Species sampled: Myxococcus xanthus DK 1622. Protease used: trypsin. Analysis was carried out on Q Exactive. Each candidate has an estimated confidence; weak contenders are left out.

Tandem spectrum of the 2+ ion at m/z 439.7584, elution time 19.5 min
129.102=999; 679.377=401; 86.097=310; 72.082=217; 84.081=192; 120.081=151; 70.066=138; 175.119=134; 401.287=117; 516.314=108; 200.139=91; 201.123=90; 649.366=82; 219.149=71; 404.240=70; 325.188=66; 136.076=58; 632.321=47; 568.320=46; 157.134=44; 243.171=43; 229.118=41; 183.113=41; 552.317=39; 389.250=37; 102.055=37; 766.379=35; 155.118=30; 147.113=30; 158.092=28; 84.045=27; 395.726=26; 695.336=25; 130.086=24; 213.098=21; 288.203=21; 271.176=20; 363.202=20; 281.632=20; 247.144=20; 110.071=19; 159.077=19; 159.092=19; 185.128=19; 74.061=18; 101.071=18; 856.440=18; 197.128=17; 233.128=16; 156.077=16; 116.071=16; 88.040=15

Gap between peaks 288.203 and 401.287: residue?
The gap comes to 113.084. The residue that fits is leucine or isoleucine (L/I), residue mass 113.084.

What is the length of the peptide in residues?
It has 7 residues.

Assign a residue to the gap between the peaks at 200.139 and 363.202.
For a gap of 163.063, the match is tyrosine (Y), with residue mass 163.063.

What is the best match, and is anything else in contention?
AKYDLLR
How sure: firm

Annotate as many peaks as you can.
immonium K-NH3: 84.081
immonium L/I: 86.097
immonium D: 88.040
immonium Y: 136.076
y1-NH3+: 158.092
y1+: 175.119
b2-NH3+: 183.113
b2+: 200.139
y2-NH3+: 271.176
y2+: 288.203
b3+: 363.202
y6-NH3++: 395.726
y3+: 401.287
y6++: 404.240
y4+: 516.314
y5+: 679.377

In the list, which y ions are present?
y1, y2, y3, y4, y5 and y6.

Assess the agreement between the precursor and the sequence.
Expected m/z 439.7584; deviation +0.1 ppm.

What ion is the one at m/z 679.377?
At m/z 679.377: y5+, corresponding to the last 5 residues (YDLLR), charge 1+.